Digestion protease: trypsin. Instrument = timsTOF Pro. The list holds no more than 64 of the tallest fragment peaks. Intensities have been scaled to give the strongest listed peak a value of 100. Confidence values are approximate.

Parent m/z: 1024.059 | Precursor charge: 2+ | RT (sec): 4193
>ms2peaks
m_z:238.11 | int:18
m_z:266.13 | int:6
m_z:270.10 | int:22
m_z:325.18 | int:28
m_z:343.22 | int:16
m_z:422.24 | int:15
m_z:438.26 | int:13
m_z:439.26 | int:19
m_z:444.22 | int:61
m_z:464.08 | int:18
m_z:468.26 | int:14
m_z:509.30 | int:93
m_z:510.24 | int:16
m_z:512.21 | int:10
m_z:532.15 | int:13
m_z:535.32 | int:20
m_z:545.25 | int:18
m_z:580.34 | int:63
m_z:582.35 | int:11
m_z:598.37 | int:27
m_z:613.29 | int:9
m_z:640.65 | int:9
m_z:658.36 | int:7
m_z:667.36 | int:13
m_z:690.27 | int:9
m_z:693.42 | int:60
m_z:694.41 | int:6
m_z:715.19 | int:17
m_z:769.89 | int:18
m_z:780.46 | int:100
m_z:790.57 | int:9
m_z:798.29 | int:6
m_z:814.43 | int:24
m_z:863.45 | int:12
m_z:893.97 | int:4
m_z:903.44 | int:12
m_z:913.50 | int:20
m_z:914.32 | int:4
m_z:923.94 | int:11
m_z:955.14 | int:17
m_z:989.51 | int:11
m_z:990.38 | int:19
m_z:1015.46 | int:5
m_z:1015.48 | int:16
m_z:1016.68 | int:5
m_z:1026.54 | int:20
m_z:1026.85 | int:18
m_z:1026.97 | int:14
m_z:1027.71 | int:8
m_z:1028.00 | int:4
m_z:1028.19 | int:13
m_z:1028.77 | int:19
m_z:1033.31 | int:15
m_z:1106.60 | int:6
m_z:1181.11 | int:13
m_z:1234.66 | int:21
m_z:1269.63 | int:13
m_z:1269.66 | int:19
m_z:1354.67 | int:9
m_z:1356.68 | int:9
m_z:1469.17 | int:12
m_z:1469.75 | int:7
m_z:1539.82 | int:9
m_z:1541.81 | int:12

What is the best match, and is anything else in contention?
PGGLLAAISPQEVGVLTGPDR
Confidence: 0.99

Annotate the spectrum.
y4 = 444.22 | y6 = 658.36 | y8 = 814.43 | y9 = 913.50 | y13 = 1354.67 | y15++ = 769.89 | b4 = 325.18 | b5 = 438.26 | b6 = 509.30 | b7 = 580.34 | b8 = 693.42 | b9 = 780.46

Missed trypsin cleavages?
No site was missed.

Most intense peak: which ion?
m/z 780.46 is due to b9, that is, the first 9 residues (PGGLLAAIS), charge 1+.